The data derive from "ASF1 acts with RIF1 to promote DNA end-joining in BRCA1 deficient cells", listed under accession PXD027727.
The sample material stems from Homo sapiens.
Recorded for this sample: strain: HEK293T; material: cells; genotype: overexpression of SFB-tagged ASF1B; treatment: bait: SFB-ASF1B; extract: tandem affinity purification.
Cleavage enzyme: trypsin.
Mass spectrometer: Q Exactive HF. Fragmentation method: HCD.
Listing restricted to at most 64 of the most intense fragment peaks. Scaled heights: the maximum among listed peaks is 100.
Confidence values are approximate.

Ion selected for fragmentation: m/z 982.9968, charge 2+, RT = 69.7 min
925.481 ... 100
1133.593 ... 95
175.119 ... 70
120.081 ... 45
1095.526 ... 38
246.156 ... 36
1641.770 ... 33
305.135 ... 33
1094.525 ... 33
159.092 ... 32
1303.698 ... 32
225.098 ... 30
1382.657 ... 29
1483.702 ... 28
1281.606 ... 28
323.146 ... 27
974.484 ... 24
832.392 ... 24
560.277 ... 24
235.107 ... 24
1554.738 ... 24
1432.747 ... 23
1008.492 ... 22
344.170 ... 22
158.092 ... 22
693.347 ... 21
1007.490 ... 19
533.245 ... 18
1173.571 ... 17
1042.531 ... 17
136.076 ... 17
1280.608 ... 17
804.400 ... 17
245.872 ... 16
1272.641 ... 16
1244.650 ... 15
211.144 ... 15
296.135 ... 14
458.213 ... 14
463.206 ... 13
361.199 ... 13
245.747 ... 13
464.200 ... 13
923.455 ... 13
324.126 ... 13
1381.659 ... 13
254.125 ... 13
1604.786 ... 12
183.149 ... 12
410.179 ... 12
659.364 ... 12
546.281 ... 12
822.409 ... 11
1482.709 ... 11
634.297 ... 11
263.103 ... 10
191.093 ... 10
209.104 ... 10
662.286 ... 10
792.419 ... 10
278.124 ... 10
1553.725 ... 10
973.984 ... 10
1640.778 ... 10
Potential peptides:
#1 DFNREGLPLMVFANWR - 99%
Explained intensity: 55%
Backbone bonds with an ion: 11 of 15
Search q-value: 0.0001
Protein match: Acetyl-CoA carboxylase 1 (ACACA, Q13085)
Species: Homo sapiens
Measured neutral mass: 1963.979 Da
Peak assignments: [(120.081, "immonium F"), (158.092, "y1-NH3"), (159.092, "immonium W"), (175.119, "y1"), (183.149, "LP-CO internal"), (211.144, "LP internal"), (235.107, "a2"), (263.103, "b2"), (344.170, "y2-NH3"), (361.199, "y2"), (458.213, "y3-NH3"), (533.245, "b4"), (546.281, "y4"), (634.297, "a5"), (662.286, "b5"), (693.347, "y5"), (792.419, "y6"), (804.400, "a7"), (832.392, "b7"), (923.455, "y7"), (925.481, "y15++"), (973.984, "parent-H2O++"), (974.484, "parent-NH3++"), (1042.531, "b9"), (1133.593, "y9"), (1173.571, "b10"), (1244.650, "a11"), (1272.641, "b11"), (1303.698, "y11"), (1432.747, "y12"), (1604.786, "b14")]
Likely co-fragmented peptide: NAHSATTWSGQYVGGAEAR (2+, m/z 981.96): y2 246.156, b3 323.146, b4 410.179, y6 560.277, y8 822.409, y10 1007.490, y11 1094.525, y12 1280.608, y13 1381.659, y15 1553.725